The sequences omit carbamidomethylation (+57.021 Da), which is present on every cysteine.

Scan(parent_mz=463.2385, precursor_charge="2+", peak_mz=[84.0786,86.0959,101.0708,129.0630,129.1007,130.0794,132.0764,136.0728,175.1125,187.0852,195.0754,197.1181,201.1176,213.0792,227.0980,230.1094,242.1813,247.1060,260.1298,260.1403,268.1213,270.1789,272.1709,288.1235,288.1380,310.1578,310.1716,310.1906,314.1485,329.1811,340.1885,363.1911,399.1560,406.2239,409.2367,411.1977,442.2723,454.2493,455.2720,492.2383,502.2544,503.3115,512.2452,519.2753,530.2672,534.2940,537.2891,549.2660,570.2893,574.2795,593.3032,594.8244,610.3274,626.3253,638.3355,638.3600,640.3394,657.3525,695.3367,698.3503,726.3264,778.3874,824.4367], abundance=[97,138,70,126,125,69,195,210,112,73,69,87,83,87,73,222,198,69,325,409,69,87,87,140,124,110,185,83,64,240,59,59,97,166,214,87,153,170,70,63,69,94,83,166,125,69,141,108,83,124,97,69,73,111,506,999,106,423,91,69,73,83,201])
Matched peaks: 638.3600 y5, 260.1403 a2, 409.2367 y3, 136.0728 imm. Y, 824.4367 y6, 310.1716 y2, 454.2493 parent-H2O^2+, 288.1380 b2, 101.0708 imm. Q
Peptide: TWTQVYK (prob. 0.80); alternatively something else (prob. 0.20)
Measured neutral mass: 924.462 Da

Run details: Organism of origin: Homo sapiens. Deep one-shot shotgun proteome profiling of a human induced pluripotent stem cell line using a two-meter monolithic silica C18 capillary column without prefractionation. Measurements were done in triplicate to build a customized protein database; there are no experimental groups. Experimental condition: strain: induced pluripotent stem cell line 606A1, passage 46; material: cell lysate. Cleaved with trypsin. Analysis was carried out on TripleTOF 5600.